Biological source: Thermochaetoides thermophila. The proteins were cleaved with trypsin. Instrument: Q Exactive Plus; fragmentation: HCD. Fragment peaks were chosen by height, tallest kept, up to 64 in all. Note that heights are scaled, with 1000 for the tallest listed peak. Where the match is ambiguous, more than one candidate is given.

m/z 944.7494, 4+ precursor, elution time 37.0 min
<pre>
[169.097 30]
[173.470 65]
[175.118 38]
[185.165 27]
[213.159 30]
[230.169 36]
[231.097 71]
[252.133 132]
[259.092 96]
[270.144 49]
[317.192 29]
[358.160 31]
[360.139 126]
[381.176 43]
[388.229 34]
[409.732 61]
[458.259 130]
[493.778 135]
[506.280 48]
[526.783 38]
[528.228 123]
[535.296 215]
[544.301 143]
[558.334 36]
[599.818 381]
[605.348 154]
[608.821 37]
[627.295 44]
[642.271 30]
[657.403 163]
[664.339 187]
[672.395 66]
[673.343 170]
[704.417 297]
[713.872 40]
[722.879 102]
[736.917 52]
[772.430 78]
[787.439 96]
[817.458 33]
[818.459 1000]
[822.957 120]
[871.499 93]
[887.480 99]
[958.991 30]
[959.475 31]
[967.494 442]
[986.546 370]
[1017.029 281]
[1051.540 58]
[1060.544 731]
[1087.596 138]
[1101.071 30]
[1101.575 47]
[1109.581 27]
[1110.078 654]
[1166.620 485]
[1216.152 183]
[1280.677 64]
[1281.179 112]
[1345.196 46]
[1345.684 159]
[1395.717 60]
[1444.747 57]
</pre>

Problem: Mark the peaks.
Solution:
y1: 175.118
y3: 317.192
y4: 388.229
y6: 558.334
y7: 657.403
y8: 772.430
y9: 871.499
y11(2+): 672.395
y12(2+): 736.917
y13(2+): 787.439
y14(2+): 822.957
y15(2+): 887.480
y16(2+): 967.494
y17(2+): 1017.029
y18(2+): 1060.544
y19(2+): 1110.078
y20(2+): 1166.620
y21(2+): 1216.152
y22(2+): 1280.677
y23(2+): 1345.196
b2: 506.280
b3: 605.348
b4: 704.417
b5: 818.459
b7: 986.546
b8: 1087.596
b10: 1345.684
b11: 1444.747
y18-18(2+): 1051.540
y19-18(2+): 1101.071
internal-PA: 169.097
internal-VI-28: 185.165
internal-VI: 213.159
internal-TE: 231.097
internal-PAT-18: 252.133
internal-EE: 259.092
internal-PAT: 270.144
internal-EEV: 358.160
internal-TEE: 360.139
internal-PATEE: 528.228
internal-PATEEV: 627.295
whole tag: 230.169
y19-18(2+)+i: 1101.575
y22(2+)+i: 1281.179

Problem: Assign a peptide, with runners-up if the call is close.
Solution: (+229.16)-FEVVNPATEEVIVSVC(+57.02)EATEK(+229.16)DVDVAVAAAR
Reliability: 99%

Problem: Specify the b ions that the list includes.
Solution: b2, b3, b4, b5, b7, b8, b10 and b11.

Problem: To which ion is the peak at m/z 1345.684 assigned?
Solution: Peak m/z 1345.684 -> b10: the first 10 residues (FEVVNPATEE), charge 1+.

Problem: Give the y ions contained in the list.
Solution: y1, y3, y4, y6, y7, y8, y9, y11, y12, y13, y14, y15, y16, y17, y18, y19, y20, y21, y22 and y23.

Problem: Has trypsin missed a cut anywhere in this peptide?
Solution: 1: after K21.